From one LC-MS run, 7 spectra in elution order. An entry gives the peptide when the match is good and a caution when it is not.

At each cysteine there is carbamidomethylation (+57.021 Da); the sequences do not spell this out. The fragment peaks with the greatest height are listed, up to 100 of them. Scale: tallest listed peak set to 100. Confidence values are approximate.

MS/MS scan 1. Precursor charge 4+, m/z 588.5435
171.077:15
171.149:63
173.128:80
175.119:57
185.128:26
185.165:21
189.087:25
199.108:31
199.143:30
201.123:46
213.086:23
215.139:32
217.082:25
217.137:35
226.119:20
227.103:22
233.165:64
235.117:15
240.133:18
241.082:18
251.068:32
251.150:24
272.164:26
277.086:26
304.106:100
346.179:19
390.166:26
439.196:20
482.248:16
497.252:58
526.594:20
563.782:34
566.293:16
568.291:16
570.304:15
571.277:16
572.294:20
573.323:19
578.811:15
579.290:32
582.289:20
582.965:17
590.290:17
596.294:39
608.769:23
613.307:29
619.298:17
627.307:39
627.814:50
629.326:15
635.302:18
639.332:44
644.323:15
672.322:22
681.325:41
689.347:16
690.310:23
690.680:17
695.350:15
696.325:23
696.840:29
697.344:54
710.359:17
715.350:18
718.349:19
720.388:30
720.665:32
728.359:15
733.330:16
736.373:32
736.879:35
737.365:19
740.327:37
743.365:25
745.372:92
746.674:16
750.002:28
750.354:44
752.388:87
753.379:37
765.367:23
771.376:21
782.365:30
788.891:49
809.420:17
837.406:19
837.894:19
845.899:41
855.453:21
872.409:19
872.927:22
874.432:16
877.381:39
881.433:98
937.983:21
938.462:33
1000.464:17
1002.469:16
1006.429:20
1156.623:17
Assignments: 639.332: y(10)(2+) | 696.840: y(11)(2+) | 745.372: y(12)(2+) | 497.252: y(12)(3+) | 788.891: y(13)(2+) | 845.899: y(14)(2+) | 881.433: y(15)(2+) | 937.983: y(16)(2+) | 199.143: b(2) | 346.179: b(3) | 736.373: y(12)-H2O(2+) | 837.406: y(14)-NH3(2+) | 872.409: y(15)-H2O(2+) | 872.927: y(15)-NH3(2+) | 570.304: b(5)-H2O | 1000.464: b(17)-NH3(2+) | 171.149: a(2) | 390.166: int(M(ox)EI) | 697.344: y(11)(2+) iso1 | 736.879: y(12)-H2O(2+) iso1
Match: VVM(ox)EIANSPDFDREQIRGEK picked at isotope +2 (prob. 0.90)

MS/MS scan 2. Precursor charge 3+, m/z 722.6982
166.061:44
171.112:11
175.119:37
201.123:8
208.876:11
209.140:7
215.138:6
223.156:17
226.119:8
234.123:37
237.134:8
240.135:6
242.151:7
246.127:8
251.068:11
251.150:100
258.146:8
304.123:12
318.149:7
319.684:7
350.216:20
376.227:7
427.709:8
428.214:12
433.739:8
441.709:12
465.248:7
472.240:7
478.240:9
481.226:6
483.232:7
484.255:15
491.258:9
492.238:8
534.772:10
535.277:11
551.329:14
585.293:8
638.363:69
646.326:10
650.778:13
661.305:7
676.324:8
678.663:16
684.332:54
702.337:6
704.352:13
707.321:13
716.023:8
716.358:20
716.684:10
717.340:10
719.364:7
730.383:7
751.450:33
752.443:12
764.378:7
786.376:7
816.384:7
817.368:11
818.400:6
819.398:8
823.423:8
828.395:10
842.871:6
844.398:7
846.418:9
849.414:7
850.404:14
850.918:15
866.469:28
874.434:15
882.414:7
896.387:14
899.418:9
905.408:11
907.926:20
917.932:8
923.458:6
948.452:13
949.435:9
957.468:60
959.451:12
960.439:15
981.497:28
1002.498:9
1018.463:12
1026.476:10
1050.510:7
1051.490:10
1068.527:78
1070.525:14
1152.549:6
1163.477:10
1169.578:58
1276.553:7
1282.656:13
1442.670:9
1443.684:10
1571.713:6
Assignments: 175.119: y(1) | 551.329: y(4) | 638.363: y(5) | 319.684: y(5)(2+) | 751.450: y(6) | 376.227: y(6)(2+) | 866.469: y(7) | 433.739: y(7)(2+) | 981.497: y(8) | 491.258: y(8)(2+) | 1068.527: y(9) | 534.772: y(9)(2+) | 1169.578: y(10) | 585.293: y(10)(2+) | 1282.656: y(11) | 1442.670: y(12) | 1571.713: y(13) | 786.376: y(13)(2+) | 850.404: y(14)(2+) | 907.926: y(15)(2+) | 957.468: y(16)(2+) | 684.332: y(17)(3+) | 251.150: b(2) | 350.216: b(3) | 465.248: b(4) | 882.414: b(7) | 441.709: b(7)(2+) | 707.321: b(12)(2+) | 1050.510: y(9)-H2O | 1051.490: y(9)-NH3 | 1152.549: y(10)-NH3 | 899.418: y(15)-NH3(2+) | 948.452: y(16)-H2O(2+) | 223.156: a(2) | 716.023: prec-H2O(3+) | 716.358: prec-NH3(3+) | 201.123: int(IS) | 209.140: int(HV-CO) | 215.138: int(LT) | 237.134: int(HV) | 240.135: int(KE-H2O) | 258.146: int(KE) | 472.240: int(VDKE) | 535.277: y(9)(2+) iso1 | 1443.684: y(12) iso1
Match: IHVDKECLTSDDISTFKR picked at isotope +2 (prob. 0.99)

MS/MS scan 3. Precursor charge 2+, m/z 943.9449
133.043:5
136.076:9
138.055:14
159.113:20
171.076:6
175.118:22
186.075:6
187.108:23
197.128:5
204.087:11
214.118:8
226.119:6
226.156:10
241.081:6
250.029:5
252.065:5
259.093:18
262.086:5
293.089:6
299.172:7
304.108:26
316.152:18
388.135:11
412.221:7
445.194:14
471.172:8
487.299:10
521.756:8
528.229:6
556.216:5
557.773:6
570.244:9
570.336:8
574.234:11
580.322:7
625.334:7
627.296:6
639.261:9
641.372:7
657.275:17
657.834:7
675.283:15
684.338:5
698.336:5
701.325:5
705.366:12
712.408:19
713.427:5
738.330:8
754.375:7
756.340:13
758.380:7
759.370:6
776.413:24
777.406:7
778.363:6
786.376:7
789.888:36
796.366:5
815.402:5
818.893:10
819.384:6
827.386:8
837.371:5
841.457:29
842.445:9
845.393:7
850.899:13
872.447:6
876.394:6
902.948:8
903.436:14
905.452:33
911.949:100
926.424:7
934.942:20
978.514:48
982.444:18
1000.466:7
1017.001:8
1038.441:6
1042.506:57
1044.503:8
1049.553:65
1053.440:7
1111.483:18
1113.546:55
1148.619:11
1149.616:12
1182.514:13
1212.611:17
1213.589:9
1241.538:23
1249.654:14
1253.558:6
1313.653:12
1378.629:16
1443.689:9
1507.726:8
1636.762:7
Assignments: none made
Match: no peptide assigned

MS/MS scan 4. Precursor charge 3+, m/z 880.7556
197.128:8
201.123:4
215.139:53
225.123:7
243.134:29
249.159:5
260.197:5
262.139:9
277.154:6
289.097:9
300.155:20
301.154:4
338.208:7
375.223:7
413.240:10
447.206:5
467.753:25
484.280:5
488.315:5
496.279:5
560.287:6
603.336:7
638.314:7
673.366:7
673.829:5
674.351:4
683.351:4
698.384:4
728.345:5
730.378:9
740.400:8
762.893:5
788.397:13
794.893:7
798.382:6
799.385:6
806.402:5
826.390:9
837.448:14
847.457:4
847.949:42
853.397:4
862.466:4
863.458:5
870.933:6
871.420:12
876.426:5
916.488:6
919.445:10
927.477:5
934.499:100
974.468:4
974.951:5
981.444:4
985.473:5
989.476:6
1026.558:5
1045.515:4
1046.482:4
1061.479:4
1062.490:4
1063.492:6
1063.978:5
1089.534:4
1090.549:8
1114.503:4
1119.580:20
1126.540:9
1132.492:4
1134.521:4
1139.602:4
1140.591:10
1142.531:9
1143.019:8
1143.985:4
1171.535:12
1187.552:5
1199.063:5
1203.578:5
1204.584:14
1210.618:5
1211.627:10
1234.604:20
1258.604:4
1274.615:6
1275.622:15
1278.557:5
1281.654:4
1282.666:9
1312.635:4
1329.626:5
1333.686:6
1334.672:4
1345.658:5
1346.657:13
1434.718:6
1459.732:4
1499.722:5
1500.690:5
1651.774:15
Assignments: 262.139: y(2) | 375.223: y(3) | 488.315: y(4) | 603.336: y(5) | 740.400: y(6) | 837.448: y(7) | 934.499: y(8) | 467.753: y(8)(2+) | 1119.580: y(10) | 560.287: y(10)(2+) | 1234.604: y(11) | 1333.686: y(12) | 1434.718: y(13) | 1651.774: y(15) | 826.390: y(15)(2+) | 919.445: y(17)(2+) | 1063.492: y(19)(2+) | 1142.531: y(21)(2+) | 1199.063: y(22)(2+) | 243.134: b(2) | 413.240: b(4) | 916.488: y(8)-H2O | 974.468: y(18)-H2O(2+) | 974.951: y(18)-NH3(2+) | 225.123: b(2)-H2O | 338.208: b(3)-H2O | 496.279: b(5)-H2O | 215.139: a(2) | 201.123: int(TV) | 289.097: int(CQ) | 673.366: int(PPHDII)
Match: EILGTCQSVGCTVDGQPPHDIIDK picked at isotope +1 (prob. 0.85); else EILGTCQ(deam)SVGCTVDGQPPHDIIDK (prob. 0.15)

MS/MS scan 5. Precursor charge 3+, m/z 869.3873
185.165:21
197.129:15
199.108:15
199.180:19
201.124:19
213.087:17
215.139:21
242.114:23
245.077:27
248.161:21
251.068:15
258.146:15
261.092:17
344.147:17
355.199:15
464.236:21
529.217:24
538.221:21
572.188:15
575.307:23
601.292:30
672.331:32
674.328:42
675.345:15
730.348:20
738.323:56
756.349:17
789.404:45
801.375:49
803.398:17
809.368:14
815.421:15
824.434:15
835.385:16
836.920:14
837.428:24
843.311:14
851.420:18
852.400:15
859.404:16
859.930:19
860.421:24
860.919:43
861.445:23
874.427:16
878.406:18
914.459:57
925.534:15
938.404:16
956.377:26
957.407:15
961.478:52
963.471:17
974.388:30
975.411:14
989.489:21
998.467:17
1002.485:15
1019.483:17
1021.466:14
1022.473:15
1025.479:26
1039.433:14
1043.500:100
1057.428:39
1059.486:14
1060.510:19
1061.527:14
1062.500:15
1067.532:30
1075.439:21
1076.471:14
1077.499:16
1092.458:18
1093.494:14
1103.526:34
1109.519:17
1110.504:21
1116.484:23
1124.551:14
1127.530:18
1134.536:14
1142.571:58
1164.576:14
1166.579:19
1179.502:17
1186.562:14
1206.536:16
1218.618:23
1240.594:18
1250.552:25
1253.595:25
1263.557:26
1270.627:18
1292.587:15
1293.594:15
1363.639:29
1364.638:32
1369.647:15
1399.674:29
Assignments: 248.161: y(2) | 464.236: y(4) | 601.292: y(5) | 672.331: y(6) | 801.375: y(7) | 914.459: y(8) | 1043.500: y(9) | 1142.571: y(10) | 1270.627: y(11) | 1399.674: y(12) | 199.108: b(2) | 974.388: b(9) | 1075.439: b(10) | 1179.502: b(21)(2+) | 1124.551: y(10)-H2O | 1253.595: y(11)-NH3 | 956.377: b(9)-H2O | 1057.428: b(10)-H2O | 572.188: int(PDDED)
Match: TPDDEDSTLTMEQVEIEAHSETK picked at isotope +1 (prob. 0.99)

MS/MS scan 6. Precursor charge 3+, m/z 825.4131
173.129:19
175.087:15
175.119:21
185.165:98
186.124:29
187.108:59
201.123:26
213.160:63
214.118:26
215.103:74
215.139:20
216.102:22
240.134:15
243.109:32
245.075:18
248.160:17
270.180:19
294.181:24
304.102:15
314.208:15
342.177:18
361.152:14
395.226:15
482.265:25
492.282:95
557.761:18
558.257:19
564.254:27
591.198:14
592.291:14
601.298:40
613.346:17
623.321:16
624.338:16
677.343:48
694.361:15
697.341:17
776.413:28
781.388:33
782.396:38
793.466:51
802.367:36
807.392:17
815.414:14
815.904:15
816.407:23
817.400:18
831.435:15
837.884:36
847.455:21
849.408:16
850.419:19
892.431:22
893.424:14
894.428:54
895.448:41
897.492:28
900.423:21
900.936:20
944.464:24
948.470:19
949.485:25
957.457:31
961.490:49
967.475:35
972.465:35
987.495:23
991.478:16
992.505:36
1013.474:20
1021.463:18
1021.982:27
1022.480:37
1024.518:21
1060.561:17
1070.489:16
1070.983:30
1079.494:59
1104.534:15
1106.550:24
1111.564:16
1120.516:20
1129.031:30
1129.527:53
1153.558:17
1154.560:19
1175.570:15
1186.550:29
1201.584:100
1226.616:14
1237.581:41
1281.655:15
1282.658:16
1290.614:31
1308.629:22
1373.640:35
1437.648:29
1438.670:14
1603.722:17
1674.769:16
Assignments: 248.160: y(2) | 395.226: y(3) | 482.265: y(4) | 967.475: y(9) | 1104.534: y(10) | 1201.584: y(11) | 601.298: y(11)(2+) | 1373.640: y(13) | 1603.722: y(15) | 802.367: y(15)(2+) | 1674.769: y(16) | 837.884: y(16)(2+) | 894.428: y(17)(2+) | 972.465: y(19)(2+) | 213.160: b(2) | 314.208: b(3) | 892.431: y(8)-H2O | 893.424: y(8)-NH3 | 592.291: y(11)-H2O(2+) | 1154.560: b(23)-H2O(2+) | 185.165: a(2) | 270.180: int(GVI)
Match: LVTSQGVIATEGDPHGDEALSFTK picked at isotope +2 (prob. 0.95)

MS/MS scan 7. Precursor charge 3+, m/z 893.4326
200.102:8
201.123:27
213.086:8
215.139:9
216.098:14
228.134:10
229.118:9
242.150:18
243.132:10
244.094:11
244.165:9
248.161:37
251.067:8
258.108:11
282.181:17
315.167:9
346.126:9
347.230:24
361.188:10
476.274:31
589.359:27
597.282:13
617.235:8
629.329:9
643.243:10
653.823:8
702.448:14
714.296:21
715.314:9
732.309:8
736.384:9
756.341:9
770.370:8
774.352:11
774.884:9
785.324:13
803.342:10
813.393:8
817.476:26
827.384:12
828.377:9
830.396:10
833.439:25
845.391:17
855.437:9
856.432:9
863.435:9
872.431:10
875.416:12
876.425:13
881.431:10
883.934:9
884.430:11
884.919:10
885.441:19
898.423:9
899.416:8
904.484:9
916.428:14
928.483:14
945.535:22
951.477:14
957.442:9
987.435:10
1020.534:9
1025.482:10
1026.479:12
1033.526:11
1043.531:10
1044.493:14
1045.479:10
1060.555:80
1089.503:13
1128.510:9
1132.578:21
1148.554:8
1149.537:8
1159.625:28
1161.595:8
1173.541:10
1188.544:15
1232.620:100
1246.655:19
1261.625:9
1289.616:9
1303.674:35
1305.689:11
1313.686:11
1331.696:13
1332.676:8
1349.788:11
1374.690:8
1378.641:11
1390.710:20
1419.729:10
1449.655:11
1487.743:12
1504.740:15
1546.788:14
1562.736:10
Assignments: 248.161: y(2) | 347.230: y(3) | 476.274: y(4) | 589.359: y(5) | 702.448: y(6) | 817.476: y(7) | 945.535: y(8) | 1060.555: y(9) | 1159.625: y(10) | 1246.655: y(11) | 1303.674: y(12) | 1390.710: y(13) | 1504.740: y(14) | 881.431: y(16)(2+) | 201.123: b(2) | 774.352: b(7) | 845.391: b(8) | 916.428: b(9) | 1044.493: b(10) | 1173.541: b(11) | 1043.531: y(9)-NH3 | 1487.743: y(14)-NH3 | 872.431: y(16)-H2O(2+) | 282.181: b(3)-H2O | 756.341: b(7)-H2O | 827.384: b(8)-H2O | 898.423: b(9)-H2O | 1026.479: b(10)-H2O | 200.102: int(AQ) | 215.139: int(LE-CO) | 216.098: int(EN-CO) | 229.118: int(DI) | 243.132: int(LE) | 244.094: int(EN) | 258.108: int(QE) | 346.126: int(TDE)
Match: ISVTDEEAAQENSGSVDQDILEVTK picked at isotope +1 (prob. 0.99)

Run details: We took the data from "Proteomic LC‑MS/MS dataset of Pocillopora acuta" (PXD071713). Sample species: Pocillopora acuta. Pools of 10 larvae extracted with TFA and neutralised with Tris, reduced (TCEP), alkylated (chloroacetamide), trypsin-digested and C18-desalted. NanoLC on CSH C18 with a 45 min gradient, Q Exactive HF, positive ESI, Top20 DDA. Recorded for this sample: material: whole larvae (pool of 10); time: stage 4 settler. The proteins underwent trypsin digestion. Instrument and fragmentation method: Q Exactive HF, HCD.